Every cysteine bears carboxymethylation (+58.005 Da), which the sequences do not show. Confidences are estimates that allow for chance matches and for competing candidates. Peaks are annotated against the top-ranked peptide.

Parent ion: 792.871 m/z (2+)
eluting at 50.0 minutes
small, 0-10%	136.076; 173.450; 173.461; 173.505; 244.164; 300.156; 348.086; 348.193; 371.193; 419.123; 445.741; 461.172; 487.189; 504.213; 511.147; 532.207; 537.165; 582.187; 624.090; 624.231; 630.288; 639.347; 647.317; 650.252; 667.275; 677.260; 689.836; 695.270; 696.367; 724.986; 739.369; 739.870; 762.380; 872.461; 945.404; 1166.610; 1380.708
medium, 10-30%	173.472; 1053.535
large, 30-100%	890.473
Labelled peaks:
244.164  y2
639.347  y6
696.367  y7
890.473  y9
445.741  y9 2+
1053.535  y10
1166.610  y11
348.086  b3
419.123  b4
532.207  b5
695.270  b6
872.461  y9-H2O
677.260  b6-H2O
504.213  a5
667.275  a6
300.156  int. DAL
348.193  int. ALY
461.172  int. CDAL
136.076  imm Y
Peptide matches:
1. ACDALYPPGPPSNPK: 0.99
Chemical formula: C70H105N17O23S
Calculated mass: 1583.7290 Da
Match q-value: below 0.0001

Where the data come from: The biological source of the sample is Sus scrofa. Conditions of this sample: material: vocal fold; treatment: decellularized. Proteolysis: trypsin. The spectra were recorded on Orbitrap Fusion.